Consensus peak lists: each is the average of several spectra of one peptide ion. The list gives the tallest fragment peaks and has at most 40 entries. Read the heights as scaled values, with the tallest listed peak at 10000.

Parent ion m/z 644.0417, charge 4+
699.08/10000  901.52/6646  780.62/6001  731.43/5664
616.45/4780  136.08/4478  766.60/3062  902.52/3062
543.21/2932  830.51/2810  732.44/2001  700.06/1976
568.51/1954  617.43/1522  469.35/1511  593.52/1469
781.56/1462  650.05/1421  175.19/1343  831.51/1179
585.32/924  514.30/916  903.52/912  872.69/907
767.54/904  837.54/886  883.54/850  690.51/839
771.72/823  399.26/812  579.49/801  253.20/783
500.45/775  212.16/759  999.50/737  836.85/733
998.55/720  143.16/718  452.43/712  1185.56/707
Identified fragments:
175.19 → y1
469.35 → y3
616.45 → y4
731.43 → y5
830.51 → y6
901.52 → y7
399.26 → b3
514.30 → b4
585.32 → b5
999.50 → b9
500.45 → b9(2+)
1185.56 → b10
593.52 → b10(2+)
699.08 → b12(2+)
780.62 → b13(2+)
836.85 → b14(2+)
872.69 → b15(2+)
452.43 → y3-17
883.54 → y7-18
771.72 → y19(3+) or b13-18(2+)
136.08 → Imm-Y
617.43 → y4 iso1
732.44 → y5 iso1
831.51 → y6 iso1
902.52 → y7 iso1
Match: TC(+57.02)HDASGNRWPNYIAVDFYMR
Confidence: near certain, 99%
PTMs: carbamidomethylation on C2
Molecular formula: C113H161N33O33S2
Stretches of unproven order: T1-H3, S6-R9, P11-N12, Y19-M20

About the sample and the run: Organism of origin: Zea mays. MS/MS fragmentation: HCD. Low-resolution MS/MS; allow 0.5 m/z on fragment masses.